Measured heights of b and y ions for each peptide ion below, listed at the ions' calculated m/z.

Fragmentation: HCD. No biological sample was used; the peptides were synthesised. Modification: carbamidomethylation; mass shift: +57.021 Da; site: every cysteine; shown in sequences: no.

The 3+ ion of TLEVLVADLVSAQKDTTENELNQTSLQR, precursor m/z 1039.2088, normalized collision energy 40
mz:175.119 | ab:38.5 | assignment:y1
mz:215.139 | ab:100.0 | assignment:b2
mz:303.178 | ab:13.4 | assignment:y2
mz:344.182 | ab:93.8 | assignment:b3
mz:416.262 | ab:13.5 | assignment:y3
mz:443.250 | ab:33.5 | assignment:b4
mz:503.294 | ab:25.5 | assignment:y4
mz:556.334 | ab:13.0 | assignment:b5
mz:604.341 | ab:23.6 | assignment:y5
mz:655.403 | ab:3.4 | assignment:b6
mz:732.400 | ab:11.3 | assignment:y6
mz:846.443 | ab:30.2 | assignment:y7
mz:888.940 | ab:5.4 | assignment:y15++
mz:959.527 | ab:26.8 | assignment:y8
mz:1088.569 | ab:10.5 | assignment:y9
mz:1202.612 | ab:17.6 | assignment:y10
mz:1331.655 | ab:11.0 | assignment:y11
mz:1432.703 | ab:10.1 | assignment:y12
mz:1533.750 | ab:17.5 | assignment:y13
mz:1648.777 | ab:15.5 | assignment:y14
mz:1776.872 | ab:8.0 | assignment:y15

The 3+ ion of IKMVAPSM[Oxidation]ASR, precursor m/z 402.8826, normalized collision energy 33
mz:175.119 | ab:100.0 | assignment:y1
mz:240.615 | ab:1.0 | assignment:y4++
mz:242.186 | ab:9.3 | assignment:b2
mz:262.151 | ab:12.3 | assignment:y2
mz:272.170 | ab:1.3 | assignment:b5++
mz:284.131 | ab:1.4 | assignment:y5++
mz:320.696 | ab:1.1 | assignment:b6++
mz:332.658 | ab:29.5 | assignment:y6++
mz:333.188 | ab:34.2 | assignment:y3
mz:373.227 | ab:6.0 | assignment:b3
mz:472.295 | ab:3.4 | assignment:b4
mz:473.248 | ab:1.1 | assignment:b9++
mz:480.223 | ab:19.4 | assignment:y4
mz:543.332 | ab:10.2 | assignment:b5
mz:547.278 | ab:6.7 | assignment:y10++
mz:567.255 | ab:29.1 | assignment:y5
mz:664.308 | ab:13.2 | assignment:y6
mz:727.417 | ab:0.8 | assignment:b7
mz:735.345 | ab:4.2 | assignment:y7
mz:834.414 | ab:1.7 | assignment:y8

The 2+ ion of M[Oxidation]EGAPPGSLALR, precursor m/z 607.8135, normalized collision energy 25
mz:175.119 | ab:1.0 | assignment:y1
mz:277.085 | ab:19.2 | assignment:b2
mz:288.203 | ab:0.8 | assignment:y2
mz:334.107 | ab:24.9 | assignment:b3
mz:357.219 | ab:0.6 | assignment:y7++
mz:359.240 | ab:1.2 | assignment:y3
mz:405.144 | ab:52.1 | assignment:b4
mz:405.745 | ab:37.3 | assignment:y8++
mz:441.264 | ab:0.2 | assignment:y9++
mz:472.324 | ab:0.8 | assignment:y4
mz:502.197 | ab:1.6 | assignment:b5
mz:559.356 | ab:0.6 | assignment:y5
mz:616.378 | ab:1.2 | assignment:y6
mz:656.271 | ab:0.1 | assignment:b7
mz:713.430 | ab:9.0 | assignment:y7
mz:743.303 | ab:0.3 | assignment:b8
mz:810.483 | ab:100.0 | assignment:y8
mz:856.387 | ab:0.3 | assignment:b9
mz:881.520 | ab:5.2 | assignment:y9
mz:927.424 | ab:0.2 | assignment:b10
mz:938.542 | ab:15.0 | assignment:y10
mz:1040.508 | ab:0.4 | assignment:b11
mz:1067.584 | ab:1.4 | assignment:y11

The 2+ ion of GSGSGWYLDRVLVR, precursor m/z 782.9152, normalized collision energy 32
mz:175.119 | ab:100.0 | assignment:y1
mz:274.187 | ab:7.5 | assignment:y2
mz:289.114 | ab:4.4 | assignment:b4
mz:387.271 | ab:11.7 | assignment:y3
mz:486.340 | ab:14.6 | assignment:y4
mz:517.311 | ab:6.0 | assignment:y8++
mz:532.215 | ab:7.9 | assignment:b6
mz:638.862 | ab:4.3 | assignment:y10++
mz:642.441 | ab:70.8 | assignment:y5
mz:682.378 | ab:5.3 | assignment:y11++
mz:710.888 | ab:13.6 | assignment:y12++
mz:923.389 | ab:19.7 | assignment:b9
mz:1178.559 | ab:6.6 | assignment:b11
mz:1291.643 | ab:16.2 | assignment:b12
mz:1363.748 | ab:15.5 | assignment:y11
mz:1390.711 | ab:48.2 | assignment:b13

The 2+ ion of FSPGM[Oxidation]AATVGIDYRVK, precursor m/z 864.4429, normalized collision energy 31
mz:147.113 | ab:2.5 | assignment:y1
mz:235.108 | ab:2.1 | assignment:b2
mz:565.346 | ab:45.8 | assignment:y4
mz:680.373 | ab:14.6 | assignment:y5
mz:698.866 | ab:3.1 | assignment:y13++
mz:747.393 | ab:100.0 | assignment:y14++
mz:790.909 | ab:4.3 | assignment:y15++
mz:793.457 | ab:4.2 | assignment:y6
mz:850.478 | ab:44.1 | assignment:y7
mz:949.547 | ab:20.3 | assignment:y8
mz:1050.594 | ab:33.3 | assignment:y9
mz:1121.631 | ab:24.8 | assignment:y10
mz:1192.668 | ab:19.9 | assignment:y11
mz:1339.704 | ab:3.0 | assignment:y12

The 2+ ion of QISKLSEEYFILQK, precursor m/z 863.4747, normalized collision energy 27
mz:147.113 | ab:17.9 | assignment:y1
mz:242.150 | ab:39.0 | assignment:b2
mz:275.171 | ab:39.0 | assignment:y2
mz:329.182 | ab:12.6 | assignment:b3
mz:388.255 | ab:65.2 | assignment:y3
mz:457.277 | ab:10.2 | assignment:b4
mz:501.340 | ab:24.0 | assignment:y4
mz:539.774 | ab:4.9 | assignment:b9++
mz:570.361 | ab:21.6 | assignment:b5
mz:613.309 | ab:18.6 | assignment:b10++
mz:648.408 | ab:18.5 | assignment:y5
mz:657.393 | ab:3.4 | assignment:b6
mz:669.851 | ab:10.6 | assignment:b11++
mz:699.387 | ab:19.1 | assignment:y11++
mz:742.903 | ab:65.4 | assignment:y12++
mz:790.422 | ab:3.1 | assignment:b13++
mz:799.445 | ab:16.7 | assignment:y13++
mz:811.471 | ab:20.1 | assignment:y6
mz:915.478 | ab:10.1 | assignment:b8
mz:940.514 | ab:14.7 | assignment:y7
mz:1069.556 | ab:22.7 | assignment:y8
mz:1078.542 | ab:10.4 | assignment:b9
mz:1156.589 | ab:100.0 | assignment:y9
mz:1225.610 | ab:14.9 | assignment:b10
mz:1269.672 | ab:62.4 | assignment:y10
mz:1338.694 | ab:21.6 | assignment:b11
mz:1397.767 | ab:12.6 | assignment:y11
mz:1451.778 | ab:12.7 | assignment:b12
mz:1484.800 | ab:36.2 | assignment:y12

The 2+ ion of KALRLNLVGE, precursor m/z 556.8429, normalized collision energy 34
mz:148.060 | ab:35.2 | assignment:y1
mz:200.139 | ab:6.2 | assignment:b2
mz:205.082 | ab:77.7 | assignment:y2
mz:291.708 | ab:0.6 | assignment:b5++
mz:304.150 | ab:12.8 | assignment:y3
mz:313.223 | ab:1.6 | assignment:b3
mz:348.729 | ab:22.6 | assignment:b6++
mz:405.271 | ab:100.0 | assignment:b7++
mz:417.234 | ab:1.3 | assignment:y4
mz:454.806 | ab:57.1 | assignment:b8++
mz:469.325 | ab:10.8 | assignment:b4
mz:483.316 | ab:9.4 | assignment:b9++
mz:582.409 | ab:5.9 | assignment:b5
mz:696.452 | ab:21.5 | assignment:b6
mz:800.462 | ab:3.4 | assignment:y7
mz:809.536 | ab:55.2 | assignment:b7
mz:908.604 | ab:27.1 | assignment:b8
mz:913.547 | ab:12.7 | assignment:y8
mz:965.625 | ab:8.3 | assignment:b9
mz:984.584 | ab:19.3 | assignment:y9

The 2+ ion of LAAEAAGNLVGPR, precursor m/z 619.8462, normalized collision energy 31
mz:175.119 | ab:4.7 | assignment:y1
mz:185.128 | ab:66.0 | assignment:b2
mz:256.166 | ab:37.4 | assignment:b3
mz:272.172 | ab:9.1 | assignment:y2
mz:329.193 | ab:52.7 | assignment:y3
mz:385.208 | ab:18.4 | assignment:b4
mz:427.746 | ab:5.4 | assignment:y9++
mz:428.262 | ab:25.7 | assignment:y4
mz:456.245 | ab:12.4 | assignment:b5
mz:492.267 | ab:2.7 | assignment:y10++
mz:527.282 | ab:5.2 | assignment:b6
mz:527.786 | ab:3.2 | assignment:y11++
mz:541.346 | ab:8.3 | assignment:y5
mz:563.304 | ab:2.1 | assignment:y12++
mz:584.304 | ab:2.5 | assignment:b7
mz:655.389 | ab:11.3 | assignment:y6
mz:698.347 | ab:2.1 | assignment:b8
mz:712.410 | ab:90.8 | assignment:y7
mz:783.447 | ab:100.0 | assignment:y8
mz:811.431 | ab:3.2 | assignment:b9
mz:854.484 | ab:97.9 | assignment:y9
mz:910.499 | ab:1.7 | assignment:b10
mz:983.527 | ab:37.8 | assignment:y10
mz:1054.564 | ab:41.9 | assignment:y11
mz:1125.601 | ab:10.8 | assignment:y12

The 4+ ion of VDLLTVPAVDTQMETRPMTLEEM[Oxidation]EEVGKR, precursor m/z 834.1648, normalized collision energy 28
mz:175.119 | ab:19.5 | assignment:y1
mz:215.103 | ab:14.8 | assignment:b2
mz:328.187 | ab:37.5 | assignment:b3
mz:441.271 | ab:4.2 | assignment:b4
mz:542.318 | ab:7.0 | assignment:b5
mz:588.346 | ab:3.0 | assignment:y5
mz:641.387 | ab:3.6 | assignment:b6
mz:717.389 | ab:6.3 | assignment:y6
mz:809.371 | ab:3.4 | assignment:y20+++
mz:860.921 | ab:4.6 | assignment:y14++
mz:898.424 | ab:100.0 | assignment:y23+++
mz:911.445 | ab:14.6 | assignment:y15++
mz:931.447 | ab:12.3 | assignment:y24+++
mz:975.967 | ab:9.0 | assignment:y16++
mz:1041.487 | ab:19.5 | assignment:y17++
mz:1105.516 | ab:11.8 | assignment:y18++
mz:1156.040 | ab:20.8 | assignment:y19++
mz:1213.553 | ab:25.0 | assignment:y20++
mz:1263.088 | ab:23.2 | assignment:y21++
mz:1298.606 | ab:10.0 | assignment:y22++
mz:1347.133 | ab:12.4 | assignment:y23++

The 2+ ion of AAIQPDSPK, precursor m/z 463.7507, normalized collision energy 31
mz:143.081 | ab:11.8 | assignment:b2
mz:147.113 | ab:10.8 | assignment:y1
mz:244.166 | ab:14.5 | assignment:y2
mz:256.166 | ab:10.3 | assignment:b3
mz:331.198 | ab:10.8 | assignment:y3
mz:336.172 | ab:1.9 | assignment:y6++
mz:392.714 | ab:4.9 | assignment:y7++
mz:446.225 | ab:2.4 | assignment:y4
mz:543.277 | ab:100.0 | assignment:y5
mz:671.336 | ab:19.8 | assignment:y6
mz:784.420 | ab:17.1 | assignment:y7

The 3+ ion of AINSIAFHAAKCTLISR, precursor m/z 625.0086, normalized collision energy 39
mz:175.119 | ab:67.7 | assignment:y1
mz:185.128 | ab:52.5 | assignment:b2
mz:262.151 | ab:10.2 | assignment:y2
mz:299.171 | ab:12.5 | assignment:b3
mz:375.235 | ab:9.5 | assignment:y3
mz:386.203 | ab:21.4 | assignment:b4
mz:488.319 | ab:9.6 | assignment:y4
mz:510.287 | ab:12.9 | assignment:y9++
mz:578.816 | ab:52.2 | assignment:y10++
mz:589.367 | ab:13.3 | assignment:y5
mz:652.351 | ab:20.9 | assignment:y11++
mz:687.869 | ab:26.5 | assignment:y12++
mz:744.411 | ab:13.4 | assignment:y13++
mz:749.397 | ab:46.9 | assignment:y6
mz:787.927 | ab:10.9 | assignment:y14++
mz:844.949 | ab:27.1 | assignment:y15++
mz:877.492 | ab:30.1 | assignment:y7
mz:948.530 | ab:83.5 | assignment:y8
mz:1019.567 | ab:100.0 | assignment:y9
mz:1156.625 | ab:50.6 | assignment:y10
mz:1303.694 | ab:23.8 | assignment:y11
mz:1374.731 | ab:18.0 | assignment:y12

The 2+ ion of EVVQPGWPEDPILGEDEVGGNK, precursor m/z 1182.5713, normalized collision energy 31
mz:229.118 | ab:36.6 | assignment:b2
mz:328.187 | ab:22.3 | assignment:b3
mz:375.199 | ab:21.7 | assignment:y4
mz:718.337 | ab:14.5 | assignment:y7
mz:796.399 | ab:18.2 | assignment:b7
mz:904.401 | ab:18.1 | assignment:y9
mz:954.952 | ab:30.0 | assignment:y18++
mz:1227.622 | ab:86.5 | assignment:y12
mz:1568.744 | ab:100.0 | assignment:y15
mz:1908.897 | ab:15.8 | assignment:y18